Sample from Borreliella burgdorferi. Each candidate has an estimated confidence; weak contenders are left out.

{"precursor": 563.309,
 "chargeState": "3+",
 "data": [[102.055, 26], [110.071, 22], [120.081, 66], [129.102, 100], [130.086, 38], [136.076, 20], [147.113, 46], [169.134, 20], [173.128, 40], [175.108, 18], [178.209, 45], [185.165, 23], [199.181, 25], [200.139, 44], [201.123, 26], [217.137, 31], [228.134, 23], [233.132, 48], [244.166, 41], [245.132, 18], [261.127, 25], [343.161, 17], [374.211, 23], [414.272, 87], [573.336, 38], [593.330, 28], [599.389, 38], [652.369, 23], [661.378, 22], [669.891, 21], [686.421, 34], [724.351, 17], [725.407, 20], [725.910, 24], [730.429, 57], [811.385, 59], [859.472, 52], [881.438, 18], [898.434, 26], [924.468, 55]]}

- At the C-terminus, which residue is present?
  Residue: lysine (K).

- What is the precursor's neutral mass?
  By the relation M = (m/z − 1.00728) × 3, M is 1686.905 Da.

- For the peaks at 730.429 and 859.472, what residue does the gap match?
  The residue mass of glutamate (E) is 129.043, which matches the gap of 129.043.

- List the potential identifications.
  M(+15.99)LLVENIEMGKPGLK 0.99

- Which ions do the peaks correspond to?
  {"102.055": "immonium E", "129.102": "y1-18", "130.086": "y1-17", "147.113": "y1", "233.132": "a2", "261.127": "b2", "343.161": "int VEN", "374.211": "b3", "414.272": "y4", "599.389": "y6", "652.369": "b6-64", "730.429": "y7", "859.472": "y8"}

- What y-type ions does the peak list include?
  y1, y4, y6, y7 and y8.

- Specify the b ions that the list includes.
  b2 and b3.

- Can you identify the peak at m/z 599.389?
  The peak at m/z 599.389 is y6: the last 6 residues (GKPGLK), charge 1+.